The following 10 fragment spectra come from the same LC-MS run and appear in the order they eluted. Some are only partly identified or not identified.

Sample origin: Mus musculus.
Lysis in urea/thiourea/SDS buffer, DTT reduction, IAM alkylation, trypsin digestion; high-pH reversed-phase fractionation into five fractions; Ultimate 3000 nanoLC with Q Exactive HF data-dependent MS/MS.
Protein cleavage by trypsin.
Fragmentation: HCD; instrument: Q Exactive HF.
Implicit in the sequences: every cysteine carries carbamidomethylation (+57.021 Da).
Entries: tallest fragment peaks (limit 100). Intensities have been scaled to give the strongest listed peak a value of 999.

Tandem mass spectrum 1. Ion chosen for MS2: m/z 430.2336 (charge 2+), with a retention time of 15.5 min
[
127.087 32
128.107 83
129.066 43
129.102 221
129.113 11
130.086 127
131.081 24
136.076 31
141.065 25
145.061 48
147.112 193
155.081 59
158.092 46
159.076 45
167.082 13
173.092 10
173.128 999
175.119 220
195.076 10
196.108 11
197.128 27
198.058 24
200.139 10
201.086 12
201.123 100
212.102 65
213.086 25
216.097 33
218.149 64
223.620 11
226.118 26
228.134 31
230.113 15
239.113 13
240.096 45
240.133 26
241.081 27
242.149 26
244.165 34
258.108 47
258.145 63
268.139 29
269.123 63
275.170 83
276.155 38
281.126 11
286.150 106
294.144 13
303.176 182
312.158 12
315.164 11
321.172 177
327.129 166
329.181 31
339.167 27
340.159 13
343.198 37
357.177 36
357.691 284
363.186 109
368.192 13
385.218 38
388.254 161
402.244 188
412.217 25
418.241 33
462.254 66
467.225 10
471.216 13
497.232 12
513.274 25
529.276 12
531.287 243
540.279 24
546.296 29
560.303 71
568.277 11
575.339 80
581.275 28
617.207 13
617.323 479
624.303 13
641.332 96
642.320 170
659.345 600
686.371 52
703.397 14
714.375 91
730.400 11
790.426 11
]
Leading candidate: SIQEVQR
Confidence in the match: likely
Peak assignments:
m/z 129.113: immonium R
m/z 158.092: y1-NH3
m/z 173.128: a2
m/z 175.119: y1
m/z 200.139: VQ-CO internal
m/z 201.123: b2
m/z 228.134: VQ internal
m/z 230.113: QE-CO internal
m/z 240.096: QE-H2O internal
m/z 242.149: IQ internal
m/z 258.108: QE internal
m/z 286.150: y2-NH3
m/z 303.176: y2
m/z 312.158: b3-NH3
m/z 321.172: y5-H2O++
m/z 329.181: b3
m/z 339.167: QEV-H2O internal
m/z 357.177: QEV internal
m/z 385.218: y3-NH3
m/z 402.244: y3
m/z 513.274: y4-H2O
m/z 531.287: y4
m/z 641.332: y5-H2O
m/z 642.320: y5-NH3
m/z 659.345: y5
Likely interfering peptide: GSPGGDLGAK/2 at m/z 429.72, with b2 145.061, y1 147.112, y2 218.149, y3 275.170, y4 388.254, y6 560.303, y7 617.323, y8 714.375

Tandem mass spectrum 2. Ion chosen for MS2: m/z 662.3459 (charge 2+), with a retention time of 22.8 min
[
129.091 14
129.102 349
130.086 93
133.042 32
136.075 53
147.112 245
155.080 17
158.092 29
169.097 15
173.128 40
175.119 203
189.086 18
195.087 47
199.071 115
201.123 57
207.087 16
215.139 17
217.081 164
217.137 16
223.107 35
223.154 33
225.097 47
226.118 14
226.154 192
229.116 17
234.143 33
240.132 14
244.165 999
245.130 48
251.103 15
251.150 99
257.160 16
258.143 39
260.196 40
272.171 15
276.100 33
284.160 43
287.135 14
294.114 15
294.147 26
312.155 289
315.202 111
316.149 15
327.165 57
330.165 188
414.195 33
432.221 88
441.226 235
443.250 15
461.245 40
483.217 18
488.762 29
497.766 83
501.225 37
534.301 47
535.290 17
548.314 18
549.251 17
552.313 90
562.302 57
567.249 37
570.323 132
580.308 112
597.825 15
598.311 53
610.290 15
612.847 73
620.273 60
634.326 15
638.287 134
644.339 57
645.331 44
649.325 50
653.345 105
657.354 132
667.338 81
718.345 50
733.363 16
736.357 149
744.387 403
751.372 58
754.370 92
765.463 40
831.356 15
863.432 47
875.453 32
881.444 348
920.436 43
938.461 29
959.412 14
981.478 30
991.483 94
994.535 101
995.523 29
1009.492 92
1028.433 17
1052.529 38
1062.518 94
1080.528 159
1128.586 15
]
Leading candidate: ESILHSSPSAAPK
Confidence in the match: confident
Theoretical neutral mass: 1322.6830 Da
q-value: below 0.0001
Residues the ladder does not order: P8-S9
Peak assignments:
m/z 129.102: y1-H2O
m/z 130.086: y1-NH3
m/z 147.112: y1
m/z 169.097: AP internal
m/z 173.128: SI-CO internal
m/z 189.086: a2
m/z 199.071: b2-H2O
m/z 201.123: SI internal
m/z 207.087: HS-H2O internal
m/z 217.081: b2
m/z 223.154: LH-CO internal
m/z 225.097: HS internal
m/z 226.154: y2-H2O
m/z 240.132: AAP internal
m/z 244.165: y2
m/z 251.150: LH internal
m/z 312.155: b3-H2O
m/z 315.202: y3
m/z 327.165: PSAA internal
m/z 330.165: b3
m/z 432.221: y9-H2O++
m/z 441.226: y9++
m/z 443.250: b4
m/z 488.762: y10-H2O++
m/z 497.766: y10++
m/z 552.313: y6-H2O
m/z 562.302: b5-H2O
m/z 570.323: y6
m/z 580.308: b5
m/z 597.825: y12++
m/z 649.325: b6-H2O
m/z 653.345: precursor-H2O++
m/z 657.354: y7
m/z 667.338: b6
m/z 736.357: b7-H2O
m/z 744.387: y8
m/z 754.370: b7
m/z 863.432: y9-H2O
m/z 881.444: y9
m/z 920.436: b9-H2O
m/z 938.461: b9
m/z 991.483: b10-H2O
m/z 994.535: y10
m/z 1009.492: b10
m/z 1052.529: a11
m/z 1062.518: b11-H2O
m/z 1080.528: b11

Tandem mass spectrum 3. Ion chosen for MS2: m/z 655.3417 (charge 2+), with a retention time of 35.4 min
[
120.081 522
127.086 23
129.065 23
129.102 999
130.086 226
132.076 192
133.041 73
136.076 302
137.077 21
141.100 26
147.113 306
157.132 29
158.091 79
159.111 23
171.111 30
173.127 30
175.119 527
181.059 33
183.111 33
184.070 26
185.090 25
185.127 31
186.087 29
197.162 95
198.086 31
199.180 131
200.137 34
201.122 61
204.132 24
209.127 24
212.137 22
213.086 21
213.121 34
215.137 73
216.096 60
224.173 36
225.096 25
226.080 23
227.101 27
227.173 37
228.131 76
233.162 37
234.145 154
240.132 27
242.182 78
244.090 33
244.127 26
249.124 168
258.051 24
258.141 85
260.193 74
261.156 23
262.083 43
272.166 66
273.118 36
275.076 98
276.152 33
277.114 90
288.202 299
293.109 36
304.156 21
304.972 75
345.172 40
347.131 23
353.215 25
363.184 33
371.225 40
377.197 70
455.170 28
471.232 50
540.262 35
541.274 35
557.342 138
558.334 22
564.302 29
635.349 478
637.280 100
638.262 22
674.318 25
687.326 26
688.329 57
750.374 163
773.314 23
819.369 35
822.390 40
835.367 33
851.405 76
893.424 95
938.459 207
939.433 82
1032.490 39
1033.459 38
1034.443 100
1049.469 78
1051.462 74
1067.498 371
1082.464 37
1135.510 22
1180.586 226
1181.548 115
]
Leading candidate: unassigned

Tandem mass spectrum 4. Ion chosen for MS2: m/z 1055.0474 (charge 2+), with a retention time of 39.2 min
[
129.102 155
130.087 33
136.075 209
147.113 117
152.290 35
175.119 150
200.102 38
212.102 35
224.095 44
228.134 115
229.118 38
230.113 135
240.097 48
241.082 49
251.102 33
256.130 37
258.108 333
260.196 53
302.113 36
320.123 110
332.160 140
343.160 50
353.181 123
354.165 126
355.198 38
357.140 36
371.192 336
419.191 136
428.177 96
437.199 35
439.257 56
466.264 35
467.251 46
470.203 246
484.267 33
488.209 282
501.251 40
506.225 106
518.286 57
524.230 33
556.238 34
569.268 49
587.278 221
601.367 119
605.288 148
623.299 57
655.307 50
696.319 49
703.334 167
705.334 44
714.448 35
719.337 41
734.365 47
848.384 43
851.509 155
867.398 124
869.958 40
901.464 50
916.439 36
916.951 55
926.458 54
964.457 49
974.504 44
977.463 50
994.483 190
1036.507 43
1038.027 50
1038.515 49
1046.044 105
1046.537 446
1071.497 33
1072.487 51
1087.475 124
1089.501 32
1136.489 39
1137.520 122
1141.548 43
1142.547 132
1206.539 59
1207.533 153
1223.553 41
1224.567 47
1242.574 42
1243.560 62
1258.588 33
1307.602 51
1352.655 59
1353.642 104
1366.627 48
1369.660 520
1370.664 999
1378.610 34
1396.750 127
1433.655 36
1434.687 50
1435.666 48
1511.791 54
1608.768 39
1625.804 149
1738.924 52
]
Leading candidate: QELINDSTNKDHLNQVIK
Confidence in the match: confident
Theoretical neutral mass: 2108.0862 Da
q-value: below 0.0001
Residues the ladder does not order: Q1-E2, S7-D11, N14-V16
Peak assignments:
m/z 129.102: y1-H2O
m/z 130.087: y1-NH3
m/z 147.113: y1
m/z 230.113: a2
m/z 240.097: b2-H2O
m/z 241.082: b2-NH3
m/z 258.108: b2
m/z 260.196: y2
m/z 343.160: IND internal
m/z 353.181: b3-H2O
m/z 354.165: b3-NH3
m/z 371.192: b3
m/z 466.264: b4-H2O
m/z 467.251: b4-NH3
m/z 601.367: y5
m/z 696.319: b6-NH3
m/z 714.448: y6
m/z 851.509: y7
m/z 867.398: b15-NH3++
m/z 869.958: y15++
m/z 916.439: b16-H2O++
m/z 916.951: b16-NH3++
m/z 1046.044: precursor-H2O++
m/z 1046.537: precursor-NH3++
m/z 1258.588: b11
m/z 1378.610: b12-NH3
m/z 1396.750: y12
m/z 1511.791: y13
m/z 1625.804: y14
m/z 1738.924: y15

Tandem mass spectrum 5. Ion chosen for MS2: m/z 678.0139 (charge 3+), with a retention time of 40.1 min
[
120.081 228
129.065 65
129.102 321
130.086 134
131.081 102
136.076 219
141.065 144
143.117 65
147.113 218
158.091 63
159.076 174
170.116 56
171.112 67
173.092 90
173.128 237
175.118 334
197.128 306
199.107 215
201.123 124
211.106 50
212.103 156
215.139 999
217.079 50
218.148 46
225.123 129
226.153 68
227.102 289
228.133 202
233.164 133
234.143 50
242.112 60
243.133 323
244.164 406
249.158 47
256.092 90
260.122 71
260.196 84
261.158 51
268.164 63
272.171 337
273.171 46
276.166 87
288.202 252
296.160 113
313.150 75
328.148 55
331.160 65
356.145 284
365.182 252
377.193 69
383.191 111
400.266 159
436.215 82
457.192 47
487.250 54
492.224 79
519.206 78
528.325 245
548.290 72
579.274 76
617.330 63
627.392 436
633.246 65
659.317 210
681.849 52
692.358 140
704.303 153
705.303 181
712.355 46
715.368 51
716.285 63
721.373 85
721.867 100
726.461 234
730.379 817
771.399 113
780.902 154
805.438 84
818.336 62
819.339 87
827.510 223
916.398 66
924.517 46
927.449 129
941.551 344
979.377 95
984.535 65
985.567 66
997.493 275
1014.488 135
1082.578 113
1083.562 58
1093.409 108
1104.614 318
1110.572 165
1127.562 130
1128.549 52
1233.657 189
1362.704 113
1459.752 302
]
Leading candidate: ELASATPEEYNTVVQKPR
Confidence in the match: confident
Theoretical neutral mass: 2031.0273 Da
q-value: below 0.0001
Residues the ladder does not order: E1-L2, A3-A5
Peak assignments:
m/z 131.081: AS-CO internal
m/z 136.076: immonium Y
m/z 141.065: AS-H2O internal
m/z 158.091: y1-NH3
m/z 159.076: AS internal
m/z 171.112: TP-CO internal
m/z 173.092: AT internal
m/z 173.128: TV-CO internal
m/z 175.118: y1
m/z 199.107: TP internal
m/z 201.123: TV internal
m/z 215.139: a2
m/z 225.123: b2-H2O
m/z 226.153: KP internal
m/z 227.102: PE internal
m/z 242.112: SAT-H2O internal
m/z 243.133: b2
m/z 260.122: SAT internal
m/z 272.171: y2
m/z 296.160: b3-H2O
m/z 328.148: TPE internal
m/z 331.160: ASAT internal
m/z 356.145: PEE internal
m/z 383.191: b4-H2O
m/z 400.266: y3
m/z 457.192: TPEE internal
m/z 519.206: PEEY internal
m/z 528.325: y4
m/z 617.330: y10++
m/z 627.392: y5
m/z 633.246: PEEYN internal
m/z 681.849: y11++
m/z 721.373: y12-H2O++
m/z 721.867: y12-NH3++
m/z 726.461: y6
m/z 730.379: y12++
m/z 780.902: y13++
m/z 827.510: y7
m/z 924.517: y8-NH3
m/z 941.551: y8
m/z 1104.614: y9
m/z 1233.657: y10
m/z 1362.704: y11
m/z 1459.752: y12
Likely interfering peptide: VQISPDSGGLPER/2 at m/z 677.85, with b2 228.133, y7 715.368, y9 927.449, y10 1014.488, y11 1127.562

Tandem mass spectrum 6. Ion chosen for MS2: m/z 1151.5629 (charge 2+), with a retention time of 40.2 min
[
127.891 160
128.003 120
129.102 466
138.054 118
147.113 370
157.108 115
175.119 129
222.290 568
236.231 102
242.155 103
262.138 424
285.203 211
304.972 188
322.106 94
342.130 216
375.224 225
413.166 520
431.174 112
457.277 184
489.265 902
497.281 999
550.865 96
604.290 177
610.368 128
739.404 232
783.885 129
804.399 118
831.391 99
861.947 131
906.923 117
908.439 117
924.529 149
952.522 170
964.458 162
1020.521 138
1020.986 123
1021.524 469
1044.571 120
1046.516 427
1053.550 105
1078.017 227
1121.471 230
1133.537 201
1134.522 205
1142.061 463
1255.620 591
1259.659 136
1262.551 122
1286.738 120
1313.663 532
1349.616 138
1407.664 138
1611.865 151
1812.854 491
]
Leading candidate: none found

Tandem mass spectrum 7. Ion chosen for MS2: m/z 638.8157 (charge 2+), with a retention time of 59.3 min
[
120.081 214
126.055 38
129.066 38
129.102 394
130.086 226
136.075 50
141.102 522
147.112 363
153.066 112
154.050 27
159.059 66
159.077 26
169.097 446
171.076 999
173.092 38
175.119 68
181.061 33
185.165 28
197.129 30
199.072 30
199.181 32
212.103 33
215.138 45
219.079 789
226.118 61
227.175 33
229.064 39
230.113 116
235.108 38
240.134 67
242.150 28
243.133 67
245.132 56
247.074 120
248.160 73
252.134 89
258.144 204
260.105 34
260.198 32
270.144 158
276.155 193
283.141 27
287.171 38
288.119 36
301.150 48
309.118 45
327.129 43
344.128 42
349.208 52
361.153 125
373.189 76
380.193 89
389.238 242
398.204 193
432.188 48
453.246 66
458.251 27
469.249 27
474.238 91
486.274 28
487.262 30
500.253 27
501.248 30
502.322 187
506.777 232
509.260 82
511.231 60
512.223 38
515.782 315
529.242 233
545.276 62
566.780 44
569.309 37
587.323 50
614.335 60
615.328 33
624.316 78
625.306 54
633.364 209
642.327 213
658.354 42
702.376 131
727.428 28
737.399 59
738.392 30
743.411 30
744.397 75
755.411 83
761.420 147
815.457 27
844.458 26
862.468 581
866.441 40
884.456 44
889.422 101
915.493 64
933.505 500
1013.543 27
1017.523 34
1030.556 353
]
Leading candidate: DMPATQMLLEK
Confidence in the match: confident
Theoretical neutral mass: 1275.6203 Da
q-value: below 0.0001
Residues the ladder does not order: D1-M2
Peak assignments:
m/z 129.102: y1-H2O
m/z 130.086: y1-NH3
m/z 141.102: PA-CO internal
m/z 147.112: y1
m/z 169.097: PA internal
m/z 173.092: AT internal
m/z 199.181: LL-CO internal
m/z 212.103: TQ-H2O internal
m/z 215.138: LE-CO internal
m/z 219.079: a2
m/z 227.175: LL internal
m/z 229.064: b2-H2O
m/z 230.113: TQ internal
m/z 243.133: LE internal
m/z 245.132: ML internal
m/z 247.074: b2
m/z 252.134: PAT-H2O internal
m/z 258.144: y2-H2O
m/z 260.105: QM internal
m/z 270.144: PAT internal
m/z 276.155: y2
m/z 283.141: ATQ-H2O internal
m/z 301.150: ATQ internal
m/z 344.128: b3
m/z 361.153: TQM internal
m/z 373.189: QML internal
m/z 389.238: y3
m/z 398.204: PATQ internal
m/z 432.188: ATQM internal
m/z 458.251: y8-H2O++
m/z 474.238: TQML internal
m/z 486.274: QMLL internal
m/z 502.322: y4
m/z 506.777: y9-H2O++
m/z 515.782: y9++
m/z 529.242: PATQM internal
m/z 633.364: y5
m/z 642.327: PATQML internal
m/z 743.411: y6-H2O
m/z 744.397: y6-NH3
m/z 761.420: y6
m/z 844.458: y7-H2O
m/z 862.468: y7
m/z 915.493: y8-H2O
m/z 933.505: y8
m/z 1030.556: y9

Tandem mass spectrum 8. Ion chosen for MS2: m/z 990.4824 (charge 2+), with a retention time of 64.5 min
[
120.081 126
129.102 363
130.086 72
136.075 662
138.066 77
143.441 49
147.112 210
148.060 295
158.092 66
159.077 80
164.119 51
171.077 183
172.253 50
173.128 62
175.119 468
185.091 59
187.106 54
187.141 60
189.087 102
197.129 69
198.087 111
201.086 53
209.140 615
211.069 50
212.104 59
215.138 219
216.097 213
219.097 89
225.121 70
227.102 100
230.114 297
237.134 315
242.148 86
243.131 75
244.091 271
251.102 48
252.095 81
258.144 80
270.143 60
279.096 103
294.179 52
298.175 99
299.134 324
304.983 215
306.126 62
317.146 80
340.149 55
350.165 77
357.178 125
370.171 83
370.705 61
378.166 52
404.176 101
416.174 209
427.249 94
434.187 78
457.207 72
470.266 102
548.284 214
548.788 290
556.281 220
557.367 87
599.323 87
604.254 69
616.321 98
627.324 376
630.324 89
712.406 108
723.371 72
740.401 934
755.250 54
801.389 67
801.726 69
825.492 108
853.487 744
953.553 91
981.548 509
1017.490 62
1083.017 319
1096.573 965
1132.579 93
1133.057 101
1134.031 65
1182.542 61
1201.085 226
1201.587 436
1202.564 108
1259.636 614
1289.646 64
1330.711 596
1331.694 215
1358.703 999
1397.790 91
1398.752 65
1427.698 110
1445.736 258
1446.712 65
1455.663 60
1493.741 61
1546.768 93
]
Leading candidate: not identified

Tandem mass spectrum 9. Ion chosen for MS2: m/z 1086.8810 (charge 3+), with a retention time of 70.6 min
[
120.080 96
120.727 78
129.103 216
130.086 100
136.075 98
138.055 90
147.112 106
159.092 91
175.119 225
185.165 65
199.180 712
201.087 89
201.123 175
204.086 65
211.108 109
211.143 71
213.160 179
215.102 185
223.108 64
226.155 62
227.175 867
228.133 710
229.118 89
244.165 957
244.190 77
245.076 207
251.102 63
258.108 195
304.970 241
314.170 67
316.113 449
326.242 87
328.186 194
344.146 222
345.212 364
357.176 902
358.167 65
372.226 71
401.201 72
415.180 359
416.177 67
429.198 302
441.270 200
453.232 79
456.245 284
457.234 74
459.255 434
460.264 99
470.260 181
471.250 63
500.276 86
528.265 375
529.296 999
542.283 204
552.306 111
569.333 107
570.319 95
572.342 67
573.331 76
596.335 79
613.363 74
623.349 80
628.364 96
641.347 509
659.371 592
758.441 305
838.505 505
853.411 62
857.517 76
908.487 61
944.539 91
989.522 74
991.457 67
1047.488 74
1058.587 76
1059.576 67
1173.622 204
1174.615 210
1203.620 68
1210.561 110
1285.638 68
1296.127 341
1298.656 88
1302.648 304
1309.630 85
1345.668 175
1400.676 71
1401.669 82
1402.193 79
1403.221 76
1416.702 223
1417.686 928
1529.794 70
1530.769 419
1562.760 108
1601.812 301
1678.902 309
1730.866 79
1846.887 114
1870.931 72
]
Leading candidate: VQEVLVSAEEETEHPGNSATEALPLVPSPTK
Confidence in the match: probable
Theoretical neutral mass: 3257.6303 Da
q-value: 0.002
Residues the ladder does not order: V1-Q2, S7-E13, P15-L23, P24-L25, P27-S28, P29-T30
Peak assignments:
m/z 129.103: y1-H2O
m/z 130.086: y1-NH3
m/z 147.112: y1
m/z 211.108: b2-NH3
m/z 228.133: b2
m/z 314.170: EAL internal
m/z 328.186: y3-NH3
m/z 345.212: y3
m/z 357.176: b3
m/z 441.270: EVLV internal
m/z 456.245: b4
m/z 470.260: QEVL internal
m/z 529.296: y5
m/z 552.306: b5-NH3
m/z 569.333: b5
m/z 628.364: y6
m/z 838.505: y8
m/z 908.487: y18++
m/z 1296.127: y25++
m/z 1345.668: y26++
m/z 1402.193: y27++
m/z 1678.902: y17

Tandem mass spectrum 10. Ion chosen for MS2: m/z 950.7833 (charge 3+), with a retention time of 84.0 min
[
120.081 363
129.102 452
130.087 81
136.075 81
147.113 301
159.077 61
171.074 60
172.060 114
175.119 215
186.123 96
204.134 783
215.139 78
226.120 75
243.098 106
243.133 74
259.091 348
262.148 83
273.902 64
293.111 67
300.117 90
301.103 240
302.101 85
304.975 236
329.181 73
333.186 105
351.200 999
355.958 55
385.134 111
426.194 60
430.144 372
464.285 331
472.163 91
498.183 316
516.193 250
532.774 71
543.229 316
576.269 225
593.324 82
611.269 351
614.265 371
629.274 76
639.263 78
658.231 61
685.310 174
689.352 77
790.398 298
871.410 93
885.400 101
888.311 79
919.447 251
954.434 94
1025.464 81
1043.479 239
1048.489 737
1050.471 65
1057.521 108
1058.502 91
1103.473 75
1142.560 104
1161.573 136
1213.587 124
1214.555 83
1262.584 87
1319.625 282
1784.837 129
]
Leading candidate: not identified